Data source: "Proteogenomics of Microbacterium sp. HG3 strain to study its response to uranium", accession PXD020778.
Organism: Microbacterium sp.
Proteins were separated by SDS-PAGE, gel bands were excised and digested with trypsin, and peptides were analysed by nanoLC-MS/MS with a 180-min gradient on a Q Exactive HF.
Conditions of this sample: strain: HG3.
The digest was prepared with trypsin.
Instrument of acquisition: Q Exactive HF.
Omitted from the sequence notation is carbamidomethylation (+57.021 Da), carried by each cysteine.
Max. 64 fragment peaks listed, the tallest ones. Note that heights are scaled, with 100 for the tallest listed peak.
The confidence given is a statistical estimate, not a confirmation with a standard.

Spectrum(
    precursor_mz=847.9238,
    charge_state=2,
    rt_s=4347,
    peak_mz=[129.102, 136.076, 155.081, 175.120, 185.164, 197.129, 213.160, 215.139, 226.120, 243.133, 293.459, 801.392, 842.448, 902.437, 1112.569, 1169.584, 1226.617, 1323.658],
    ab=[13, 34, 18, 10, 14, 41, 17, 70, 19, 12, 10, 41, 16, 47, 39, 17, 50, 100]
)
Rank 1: EIEPGGPLTYTGFASR [almost certain]
PTMs: none | Mass error: +1.1 ppm | Share of listed intensity explained: 77% | Bonds covered: 8 of 15 | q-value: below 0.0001 | Measured neutral mass: 1693.833 Da | Residues the ladder does not order: E1-I2, P7-L8, Y10-S15
Annotated peaks:
- immonium Y, 136.08
- internal PG, 155.08
- y1, 175.12
- a2, 215.14
- b2, 243.13
- y7, 801.39
- y8, 902.44
- y10, 1112.57
- y11, 1169.58
- y12, 1226.62
- y13, 1323.66